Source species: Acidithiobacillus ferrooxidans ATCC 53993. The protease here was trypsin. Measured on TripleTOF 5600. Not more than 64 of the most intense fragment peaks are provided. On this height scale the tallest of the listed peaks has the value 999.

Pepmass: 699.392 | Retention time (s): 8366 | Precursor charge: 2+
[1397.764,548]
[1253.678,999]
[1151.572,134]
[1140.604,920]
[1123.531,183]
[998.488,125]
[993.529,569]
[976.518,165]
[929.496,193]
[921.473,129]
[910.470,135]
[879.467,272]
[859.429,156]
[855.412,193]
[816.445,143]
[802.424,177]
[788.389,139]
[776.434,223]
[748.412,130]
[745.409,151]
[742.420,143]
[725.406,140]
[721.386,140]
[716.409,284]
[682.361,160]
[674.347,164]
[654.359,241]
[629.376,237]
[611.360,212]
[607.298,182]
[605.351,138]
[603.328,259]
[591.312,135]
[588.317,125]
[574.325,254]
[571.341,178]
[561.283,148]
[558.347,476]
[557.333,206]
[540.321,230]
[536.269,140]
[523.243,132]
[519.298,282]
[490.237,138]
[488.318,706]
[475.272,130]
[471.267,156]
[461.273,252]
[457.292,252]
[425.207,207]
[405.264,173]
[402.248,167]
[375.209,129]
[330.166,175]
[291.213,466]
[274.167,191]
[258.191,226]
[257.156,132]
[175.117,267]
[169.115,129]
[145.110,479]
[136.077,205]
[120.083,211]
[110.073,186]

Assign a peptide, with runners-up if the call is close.
(itraq4)-LFNYIDTIVR (0.99)

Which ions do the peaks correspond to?
175.117 (y1); 488.318 (y4); 993.529 (y8); 1140.604 (y9); 258.191 (b1); 519.298 (b3); 682.361 (b4); 910.470 (b6); 257.156 (y2-NH3); 136.077 (imm Y)

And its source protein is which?
LysR family transcriptional regulator (DN052_03840, A0A2W1K681), residues 6 to 15.

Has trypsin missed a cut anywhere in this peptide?
None present.